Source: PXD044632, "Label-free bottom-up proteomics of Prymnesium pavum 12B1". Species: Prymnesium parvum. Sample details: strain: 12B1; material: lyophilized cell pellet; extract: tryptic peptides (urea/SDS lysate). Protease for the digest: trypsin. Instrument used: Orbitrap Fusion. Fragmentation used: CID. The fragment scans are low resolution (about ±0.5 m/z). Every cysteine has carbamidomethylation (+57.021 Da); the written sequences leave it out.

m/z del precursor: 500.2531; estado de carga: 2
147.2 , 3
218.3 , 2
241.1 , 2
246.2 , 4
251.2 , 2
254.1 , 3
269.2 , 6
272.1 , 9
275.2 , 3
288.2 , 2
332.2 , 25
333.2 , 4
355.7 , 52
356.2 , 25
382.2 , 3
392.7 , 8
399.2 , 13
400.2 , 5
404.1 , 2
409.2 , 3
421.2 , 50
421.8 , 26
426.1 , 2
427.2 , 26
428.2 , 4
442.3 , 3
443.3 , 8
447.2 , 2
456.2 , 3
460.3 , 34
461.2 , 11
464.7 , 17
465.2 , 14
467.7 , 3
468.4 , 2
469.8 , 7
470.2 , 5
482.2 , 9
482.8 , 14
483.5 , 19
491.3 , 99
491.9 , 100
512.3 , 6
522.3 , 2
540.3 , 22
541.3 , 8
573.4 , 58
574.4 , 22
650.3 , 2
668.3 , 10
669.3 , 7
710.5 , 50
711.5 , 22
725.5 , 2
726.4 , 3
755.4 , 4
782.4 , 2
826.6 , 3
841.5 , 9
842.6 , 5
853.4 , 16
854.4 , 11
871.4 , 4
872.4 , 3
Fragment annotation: y1 (147.2), y2 (218.3), b3-H2O (272.1), y3 (275.2), y4 (332.2), y7++ (355.7), a4 (399.2), b4-H2O (409.2), y8++ (421.2), b4 (427.2), b4 isotope (428.2), y5-H2O (442.3), y5-NH3 (443.3), y5 (460.3), y5 isotope (461.2), y9++ (464.7), p-H2O++ (491.3), a5 (512.3), b5-H2O (522.3), b5 (540.3), b5 isotope (541.3), y6 (573.4), y6 isotope (574.4), b6-H2O (650.3), b6 (668.3), y7 (710.5), y7 isotope (711.5), b7 (725.5), b8 (782.4), y8 (841.5), y8 isotope (842.6), b9 (853.4), b9 isotope (854.4)
Rank 1: ASMHLQGGAK (prob. 0.99)
Bond coverage: 9 of 9 | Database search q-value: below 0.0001 | Precursor neutral mass: 998.492 Da | Residues the ladder does not order: none